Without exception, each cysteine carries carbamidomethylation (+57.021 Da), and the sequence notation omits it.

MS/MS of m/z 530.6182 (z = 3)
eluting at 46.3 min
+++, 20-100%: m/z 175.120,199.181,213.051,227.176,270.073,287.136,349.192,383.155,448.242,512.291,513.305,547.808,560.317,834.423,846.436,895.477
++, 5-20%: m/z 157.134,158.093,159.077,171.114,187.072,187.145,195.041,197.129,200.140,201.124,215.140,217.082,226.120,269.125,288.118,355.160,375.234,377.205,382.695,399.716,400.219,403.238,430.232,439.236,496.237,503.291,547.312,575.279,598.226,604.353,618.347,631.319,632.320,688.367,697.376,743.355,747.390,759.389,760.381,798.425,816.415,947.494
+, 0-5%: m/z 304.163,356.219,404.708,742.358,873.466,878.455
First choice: DN[Ammonia-loss]GLLAKPTHGQTVR [favoured]
Assignments: 158.09 is y1-NH3 | 171.11 is internal-GL | 175.12 is y1 | 195.04 is b2-H2O | 199.18 is internal-LL-CO | 200.14 is internal-AK | 201.12 is internal-TV | 213.05 is b2 | 227.18 is internal-LL | 269.13 is internal-GQT-H2O | 270.07 is b3 | 287.14 is internal-GQT | 349.19 is y6 2+ | 355.16 is a4 | 375.23 is y3 | 383.16 is b4 | 399.72 is y7 2+ | 439.24 is y8-H2O 2+ | 448.24 is y8 2+ | 496.24 is b5 | 503.29 is y4 | 512.29 is y9 2+ | 547.81 is y10 2+ | 560.32 is y5 | 604.35 is y11 2+ | 697.38 is y6 | 798.43 is y7 | 878.46 is y8-NH3 | 895.48 is y8

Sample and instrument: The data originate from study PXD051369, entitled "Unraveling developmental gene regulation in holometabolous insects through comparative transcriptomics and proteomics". Species: Bombyx mori. Recorded for this sample: material: whole animal; time: pupa, day 3 post-pupation; stage: pupa. Proteins were digested with trypsin. Spectra were acquired by HCD fragmentation; the instrument was Orbitrap Exploris 480.